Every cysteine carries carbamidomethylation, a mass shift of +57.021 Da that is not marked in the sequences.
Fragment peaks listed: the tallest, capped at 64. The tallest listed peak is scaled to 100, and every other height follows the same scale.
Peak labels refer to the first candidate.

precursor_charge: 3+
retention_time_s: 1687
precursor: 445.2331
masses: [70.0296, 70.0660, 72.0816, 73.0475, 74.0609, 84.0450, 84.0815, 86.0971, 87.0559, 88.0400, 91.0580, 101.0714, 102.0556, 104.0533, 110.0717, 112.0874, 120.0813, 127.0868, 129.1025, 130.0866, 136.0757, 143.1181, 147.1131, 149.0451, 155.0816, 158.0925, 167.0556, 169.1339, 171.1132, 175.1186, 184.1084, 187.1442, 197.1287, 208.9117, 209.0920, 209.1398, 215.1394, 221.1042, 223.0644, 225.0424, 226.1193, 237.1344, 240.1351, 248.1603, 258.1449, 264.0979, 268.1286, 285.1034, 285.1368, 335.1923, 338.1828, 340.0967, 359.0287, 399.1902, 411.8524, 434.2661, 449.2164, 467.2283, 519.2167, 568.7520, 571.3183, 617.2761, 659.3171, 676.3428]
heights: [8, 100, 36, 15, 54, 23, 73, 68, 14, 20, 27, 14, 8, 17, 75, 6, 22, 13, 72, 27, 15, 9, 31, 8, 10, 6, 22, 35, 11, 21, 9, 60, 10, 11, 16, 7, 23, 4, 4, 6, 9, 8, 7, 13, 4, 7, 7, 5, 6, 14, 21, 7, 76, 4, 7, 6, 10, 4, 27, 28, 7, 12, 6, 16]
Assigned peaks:
110.0717,immonium H
84.0815,immonium K-NH3
129.1025,y1-H2O
86.0971,immonium L/I
74.0609,y1++
72.0816,immonium V
147.1131,y1
130.0866,y1-NH3
84.0450,immonium E-H2O
120.0813,immonium F
104.0533,immonium M
335.1923,y3
87.0559,a1
248.1603,y2
226.1193,b2-NH3
102.0556,immonium E
571.3183,y5
434.2661,y4
Sequence: NKEIMFHVSTK
Reliability: 98%
PTMs: none
Chemical formula: C59H96N16O17S
Matched intensity: 43%
Backbone bonds with an ion: 5 of 10
Protein: Rap-GAP domain-containing protein (RAP1GAP, A0ABI8AHA6)
Residues whose order the peaks leave open: N1-F6

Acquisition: Source organism: Felis catus. Sample conditions: material: brain tissue; health: healthy. Digestion was done with trypsin. Run on Q Exactive HF, fragmented with HCD.